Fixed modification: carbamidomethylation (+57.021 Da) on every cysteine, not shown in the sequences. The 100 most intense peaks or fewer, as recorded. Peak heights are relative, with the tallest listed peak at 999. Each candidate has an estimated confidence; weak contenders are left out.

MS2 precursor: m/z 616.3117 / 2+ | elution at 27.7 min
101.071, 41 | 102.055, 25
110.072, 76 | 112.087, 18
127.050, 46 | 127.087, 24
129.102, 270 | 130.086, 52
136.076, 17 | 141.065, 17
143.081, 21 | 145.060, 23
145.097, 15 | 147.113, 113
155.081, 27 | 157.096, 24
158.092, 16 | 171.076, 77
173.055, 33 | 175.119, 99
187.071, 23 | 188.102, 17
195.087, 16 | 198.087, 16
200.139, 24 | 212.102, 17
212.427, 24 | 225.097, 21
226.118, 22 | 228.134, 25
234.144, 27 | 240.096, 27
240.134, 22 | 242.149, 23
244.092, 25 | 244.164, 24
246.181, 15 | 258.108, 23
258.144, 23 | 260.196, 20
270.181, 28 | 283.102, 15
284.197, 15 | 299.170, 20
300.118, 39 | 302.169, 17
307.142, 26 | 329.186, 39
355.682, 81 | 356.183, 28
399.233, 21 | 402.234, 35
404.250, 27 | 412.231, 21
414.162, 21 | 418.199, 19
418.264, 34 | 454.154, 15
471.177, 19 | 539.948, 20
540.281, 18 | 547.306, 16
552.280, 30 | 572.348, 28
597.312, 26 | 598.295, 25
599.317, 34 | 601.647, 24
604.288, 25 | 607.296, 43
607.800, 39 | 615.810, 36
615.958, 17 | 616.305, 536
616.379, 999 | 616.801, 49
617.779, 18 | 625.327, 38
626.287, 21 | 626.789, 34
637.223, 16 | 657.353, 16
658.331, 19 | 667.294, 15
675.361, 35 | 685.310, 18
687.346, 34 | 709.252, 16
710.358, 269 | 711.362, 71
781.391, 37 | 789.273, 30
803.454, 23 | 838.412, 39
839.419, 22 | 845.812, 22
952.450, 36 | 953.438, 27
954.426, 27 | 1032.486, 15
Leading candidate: (pyro)-QSTEKQEGTLK (99%)
Molecular formula: C51H86N14O21 | Species: Mus musculus | Precursor neutral mass: 1230.609 Da | Residues the ladder does not order: Q1-T3, G8-T9
Assigned peaks:
ion	m/z
y1	147.113
y2	260.196
y4	418.264
y5	547.306
y6	675.361
y7	803.454
y7^2+	402.234
b3	300.118
b6	685.310
y1-H2O	129.102
y1-NH3	130.086
y6-H2O	657.353
y6-NH3	658.331
y6-H2O^2+	329.186
y10-NH3^2+	552.280
b6-H2O	667.294
b9-H2O	954.426
a2	171.076
p-H2O^2+	607.296
p^2+	616.305
imm. Q	101.071
imm. E	102.055
p-H2O^2+ isotope	607.800
p^2+ isotope	616.801

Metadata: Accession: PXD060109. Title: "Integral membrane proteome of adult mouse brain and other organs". The origin of the sample is Mus musculus. The digestion used trypsin.